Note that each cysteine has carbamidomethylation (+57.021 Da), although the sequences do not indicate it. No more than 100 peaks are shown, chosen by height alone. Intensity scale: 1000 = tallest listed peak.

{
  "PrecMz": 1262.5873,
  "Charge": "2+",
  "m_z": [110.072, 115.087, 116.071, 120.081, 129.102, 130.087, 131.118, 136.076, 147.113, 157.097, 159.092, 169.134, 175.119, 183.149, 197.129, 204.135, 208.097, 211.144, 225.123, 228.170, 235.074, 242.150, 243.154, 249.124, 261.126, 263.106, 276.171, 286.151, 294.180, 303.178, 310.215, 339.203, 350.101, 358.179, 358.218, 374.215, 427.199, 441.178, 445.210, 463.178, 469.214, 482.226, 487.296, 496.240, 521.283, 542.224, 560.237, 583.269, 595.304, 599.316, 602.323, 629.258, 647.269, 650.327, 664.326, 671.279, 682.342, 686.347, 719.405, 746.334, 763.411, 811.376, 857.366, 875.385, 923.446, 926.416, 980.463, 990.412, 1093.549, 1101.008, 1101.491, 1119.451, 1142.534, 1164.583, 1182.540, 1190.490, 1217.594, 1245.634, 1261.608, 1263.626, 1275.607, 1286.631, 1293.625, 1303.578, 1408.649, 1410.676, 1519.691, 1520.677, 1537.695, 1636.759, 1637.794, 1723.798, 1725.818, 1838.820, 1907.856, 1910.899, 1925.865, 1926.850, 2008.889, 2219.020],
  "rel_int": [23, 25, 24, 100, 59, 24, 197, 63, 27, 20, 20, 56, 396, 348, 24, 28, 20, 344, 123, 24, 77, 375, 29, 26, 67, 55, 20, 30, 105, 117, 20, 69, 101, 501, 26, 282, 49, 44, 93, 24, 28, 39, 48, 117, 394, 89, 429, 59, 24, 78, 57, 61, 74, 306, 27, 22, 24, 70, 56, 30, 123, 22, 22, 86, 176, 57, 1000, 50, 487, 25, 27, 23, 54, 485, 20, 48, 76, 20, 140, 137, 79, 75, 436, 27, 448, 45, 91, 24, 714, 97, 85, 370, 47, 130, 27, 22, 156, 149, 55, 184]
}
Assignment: LQPLM[Oxidation]SDSVEDEALGCIEFAQR, probability 99%
Mods: oxidation on M5
Theoretical neutral mass: 2523.1621 Da
Mass error: -0.8 ppm
Explained intensity: 75%
Precursor neutral mass: 2523.160 Da
Residues the ladder does not order: L1-Q2, L4-M5
Marked peaks: y8+ = 980.463 | y13+ = 1537.695 | PLM[Oxidation] internal = 358.179 | y9+ = 1093.549 | y10+ = 1164.583 | y12+ = 1408.649 | y11+ = 1293.625 | PLM[Oxidation]SD internal = 560.237 | y1+ = 175.119 | y4+ = 521.283 | b2+ = 242.150 | y15+ = 1723.798 | PL-CO internal = 183.149 | PL internal = 211.144 | y5+ = 650.327 | y3+ = 374.215 | y20-CH4SO+ = 2219.020 | y7+ = 923.446 | y17+ = 1925.865 | y16+ = 1838.820 | y6+ = 763.411 | b2-NH3+ = 225.123 | y2+ = 303.178 | M[Oxidation]SD internal = 350.101 | imm F = 120.081 | y14+ = 1636.759 | PLM[Oxidation]S internal = 445.210 | y13-H2O+ = 1519.691 | y11-H2O+ = 1275.607 | M[Oxidation]S internal = 235.074 | PLM[Oxidation]SDS internal = 647.269 | b3+ = 339.203 | LM[Oxidation] internal = 261.126 | y18-CH4SO+ = 2008.889 | y2-NH3+ = 286.151 | b2+ isotope = 243.154 | y17-H2O+ = 1907.856

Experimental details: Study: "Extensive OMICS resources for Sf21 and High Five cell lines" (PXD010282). Organisms in this study: Spodoptera frugiperda and Trichoplusia ni. Conditions of this sample: strain: Sf21; material: cells; extract: tryptic peptides, high pH reversed-phase prefractionated; method: MaxQuant Andromeda peak list, HCD FTMS. Enzyme: trypsin. The software merged each recognised isotope cluster into one peak at charge 1.